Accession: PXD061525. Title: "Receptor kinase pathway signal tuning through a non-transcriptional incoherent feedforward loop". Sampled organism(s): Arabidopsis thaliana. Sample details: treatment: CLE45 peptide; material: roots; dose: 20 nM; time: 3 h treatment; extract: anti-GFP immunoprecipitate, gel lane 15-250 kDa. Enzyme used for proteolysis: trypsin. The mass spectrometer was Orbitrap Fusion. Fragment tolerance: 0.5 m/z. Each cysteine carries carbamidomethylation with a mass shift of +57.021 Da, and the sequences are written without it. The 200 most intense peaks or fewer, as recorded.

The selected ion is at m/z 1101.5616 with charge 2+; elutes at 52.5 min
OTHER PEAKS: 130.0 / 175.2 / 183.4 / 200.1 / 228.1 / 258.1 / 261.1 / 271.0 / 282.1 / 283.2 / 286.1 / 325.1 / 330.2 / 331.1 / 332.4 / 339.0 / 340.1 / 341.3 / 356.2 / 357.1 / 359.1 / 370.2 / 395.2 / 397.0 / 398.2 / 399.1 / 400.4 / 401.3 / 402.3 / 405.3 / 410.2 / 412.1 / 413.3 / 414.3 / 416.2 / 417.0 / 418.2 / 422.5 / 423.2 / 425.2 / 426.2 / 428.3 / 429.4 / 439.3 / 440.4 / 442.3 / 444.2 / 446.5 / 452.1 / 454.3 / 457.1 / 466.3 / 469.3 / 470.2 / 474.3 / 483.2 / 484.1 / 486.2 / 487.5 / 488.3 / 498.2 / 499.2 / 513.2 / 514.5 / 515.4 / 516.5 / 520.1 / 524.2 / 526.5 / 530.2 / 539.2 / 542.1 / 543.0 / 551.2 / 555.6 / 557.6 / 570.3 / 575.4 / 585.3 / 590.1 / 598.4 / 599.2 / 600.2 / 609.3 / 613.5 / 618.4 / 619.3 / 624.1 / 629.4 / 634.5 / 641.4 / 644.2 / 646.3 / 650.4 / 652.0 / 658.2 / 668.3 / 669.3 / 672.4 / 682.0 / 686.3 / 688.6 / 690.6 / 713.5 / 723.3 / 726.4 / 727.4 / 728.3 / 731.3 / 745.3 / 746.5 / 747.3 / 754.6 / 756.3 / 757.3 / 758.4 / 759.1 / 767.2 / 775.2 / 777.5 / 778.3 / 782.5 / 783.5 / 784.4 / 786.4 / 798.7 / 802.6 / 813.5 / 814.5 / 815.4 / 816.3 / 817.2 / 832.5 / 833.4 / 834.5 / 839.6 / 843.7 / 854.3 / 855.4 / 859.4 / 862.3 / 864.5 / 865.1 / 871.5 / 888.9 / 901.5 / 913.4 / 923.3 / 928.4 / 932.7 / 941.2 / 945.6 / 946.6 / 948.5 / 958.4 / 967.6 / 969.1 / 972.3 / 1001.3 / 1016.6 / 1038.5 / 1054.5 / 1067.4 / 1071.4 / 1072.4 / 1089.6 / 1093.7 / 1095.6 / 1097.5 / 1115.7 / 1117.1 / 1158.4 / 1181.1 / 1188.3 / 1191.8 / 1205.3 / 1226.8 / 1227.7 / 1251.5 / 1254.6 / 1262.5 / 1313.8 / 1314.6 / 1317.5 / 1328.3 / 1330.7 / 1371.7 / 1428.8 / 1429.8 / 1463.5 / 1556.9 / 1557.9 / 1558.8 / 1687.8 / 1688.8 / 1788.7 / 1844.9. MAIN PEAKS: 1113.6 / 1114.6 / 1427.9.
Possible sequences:
1) NLMGVMEGGSIPALSGLEDALK, probability 0.99
Calculated mass: 2201.1072 Da
Precursor error: +0.7 ppm
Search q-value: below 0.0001
Residues whose order the peaks leave open: N1-L2, L14-L17, E18-K22
What each peak is: 200.1 (a2); 228.1 (b2); 359.1 (b3); 416.2 (b4); 487.5 (a5); 498.2 (b5-NH3); 515.4 (b5); 516.5 (b5 M+1); 575.4 (y5); 618.4 (a6); 629.4 (b6-NH3); 646.3 (b6); 686.3 (y14^2); 757.3 (b7-H2O); 775.2 (b7); 832.5 (y8 or b8); 871.5 (b9-H2O); 945.6 (y9); 946.6 (y9 M+1); 948.5 (a10); 958.4 (b10-H2O); 1016.6 (y10); 1089.6 (b11); 1095.6 (y11-H2O); 1113.6 (y11); 1114.6 (y11 M+1); 1226.8 (y12); 1313.8 (y13); 1314.6 (y13 M+1); 1427.9 (y15); 1428.8 (y15 M+1); 1556.9 (y16); 1557.9 (y16 M+1); 1687.8 (y17)